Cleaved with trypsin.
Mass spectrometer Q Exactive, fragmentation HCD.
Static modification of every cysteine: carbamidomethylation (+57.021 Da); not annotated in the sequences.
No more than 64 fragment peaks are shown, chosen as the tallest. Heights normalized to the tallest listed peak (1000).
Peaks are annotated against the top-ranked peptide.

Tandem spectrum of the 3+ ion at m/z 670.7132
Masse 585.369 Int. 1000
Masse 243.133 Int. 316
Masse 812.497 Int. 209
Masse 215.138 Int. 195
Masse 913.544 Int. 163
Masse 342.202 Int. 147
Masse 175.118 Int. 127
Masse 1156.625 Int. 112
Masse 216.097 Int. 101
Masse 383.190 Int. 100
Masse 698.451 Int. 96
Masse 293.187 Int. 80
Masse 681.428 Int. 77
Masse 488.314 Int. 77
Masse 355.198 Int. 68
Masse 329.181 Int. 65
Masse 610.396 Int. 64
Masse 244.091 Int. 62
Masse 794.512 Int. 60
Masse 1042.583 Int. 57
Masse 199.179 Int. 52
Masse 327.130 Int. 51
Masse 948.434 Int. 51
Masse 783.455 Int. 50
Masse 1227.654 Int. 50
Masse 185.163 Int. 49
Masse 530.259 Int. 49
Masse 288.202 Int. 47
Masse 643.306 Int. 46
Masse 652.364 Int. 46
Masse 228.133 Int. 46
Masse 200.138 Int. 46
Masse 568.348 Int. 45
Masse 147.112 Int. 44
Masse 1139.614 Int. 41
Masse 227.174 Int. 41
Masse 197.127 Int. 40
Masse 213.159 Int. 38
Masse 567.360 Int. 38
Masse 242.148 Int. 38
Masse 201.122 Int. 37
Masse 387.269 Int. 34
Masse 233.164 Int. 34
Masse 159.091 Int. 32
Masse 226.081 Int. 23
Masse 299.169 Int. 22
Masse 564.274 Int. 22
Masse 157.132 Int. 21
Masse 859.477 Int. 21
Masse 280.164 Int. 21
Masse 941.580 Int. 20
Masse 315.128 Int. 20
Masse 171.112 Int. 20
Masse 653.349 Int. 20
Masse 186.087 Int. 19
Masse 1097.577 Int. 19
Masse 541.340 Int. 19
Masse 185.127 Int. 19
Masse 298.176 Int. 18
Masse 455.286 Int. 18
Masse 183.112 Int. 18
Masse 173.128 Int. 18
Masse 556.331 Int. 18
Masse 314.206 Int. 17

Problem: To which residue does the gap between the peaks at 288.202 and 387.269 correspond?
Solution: The gap comes to 99.067. The residue that fits is valine (V), residue mass 99.068.

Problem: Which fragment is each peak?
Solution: 157.132: internal-LA-CO, 173.128: internal-TV-CO, 175.118: y1, 183.112: internal-TV-H2O, 185.127: internal-LA, 185.163: internal-VL-CO, 186.087: internal-AN, 200.138: internal-NL-CO, 201.122: internal-TV, 213.159: internal-VL, 215.138: a2, 216.097: internal-TN, 226.081: internal-NE-H2O, 228.133: internal-NL, 243.133: b2, 244.091: internal-NE, 280.164: internal-PTV-H2O, 288.202: y2, 293.187: y5++, 298.176: internal-PTV, 299.169: internal-NLA, 314.206: a3, 315.128: internal-ANE, 329.181: internal-LTN, 342.202: b3, 387.269: y3, 455.286: b4, 488.314: y4, 556.331: b5, 567.360: y5-H2O, 568.348: y5-NH3, 585.369: y5, 652.364: b6-H2O, 653.349: b6-NH3, 681.428: y6-NH3, 698.451: y6, 783.455: b7, 812.497: y7, 913.544: y8, 1042.583: y9, 1097.577: b10, 1156.625: y10, 1227.654: y11

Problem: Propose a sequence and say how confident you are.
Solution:
* LEVLTNLANETNIPTVLR	0.99

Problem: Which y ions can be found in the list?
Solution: y1, y2, y3, y4, y5, y6, y7, y8, y9, y10 and y11.